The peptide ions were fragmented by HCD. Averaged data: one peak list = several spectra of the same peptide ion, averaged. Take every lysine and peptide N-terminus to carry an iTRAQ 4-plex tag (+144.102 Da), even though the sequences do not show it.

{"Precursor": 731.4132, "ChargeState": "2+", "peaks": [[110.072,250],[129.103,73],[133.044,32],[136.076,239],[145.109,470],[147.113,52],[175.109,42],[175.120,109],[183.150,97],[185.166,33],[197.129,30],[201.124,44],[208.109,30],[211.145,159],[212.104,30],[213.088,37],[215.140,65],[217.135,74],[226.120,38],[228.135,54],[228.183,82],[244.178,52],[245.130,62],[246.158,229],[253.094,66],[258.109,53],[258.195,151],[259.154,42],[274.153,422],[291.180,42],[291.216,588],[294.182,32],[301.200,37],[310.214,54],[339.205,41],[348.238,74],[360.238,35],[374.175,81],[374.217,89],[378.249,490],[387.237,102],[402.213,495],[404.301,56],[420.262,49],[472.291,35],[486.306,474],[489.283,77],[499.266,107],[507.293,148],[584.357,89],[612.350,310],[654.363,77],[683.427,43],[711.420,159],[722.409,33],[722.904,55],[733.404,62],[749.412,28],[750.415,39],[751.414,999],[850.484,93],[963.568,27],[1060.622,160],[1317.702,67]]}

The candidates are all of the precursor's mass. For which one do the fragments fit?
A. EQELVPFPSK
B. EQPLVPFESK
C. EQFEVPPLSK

B. The counts of b and y ions that match are 5 for A, 13 for B and 5 for C.

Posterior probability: 99%
Peak annotations: y5 751.414; y1 291.216; b2 402.213; y2 378.249; cleaved tag 145.109; b1 274.153; b4 612.350; a1 246.158; y8 1060.622; internal-PL 211.145; b5 711.420; y3 507.293; b3 499.266; internal-PL-28 183.150; y6 850.484; a2 374.217; a4 584.357; internal-PFE 374.175; y3-18 489.283; y4 654.363; internal-PF-28 217.135; y5-18 733.404; internal-PF 245.130; p-17(2+) 722.904; internal-PLV 310.214; a5 683.427; internal-QPL 339.205; internal-QP 226.120; y2-18 360.238; p-18(2+) 722.409; internal-VP 197.129; y7 963.568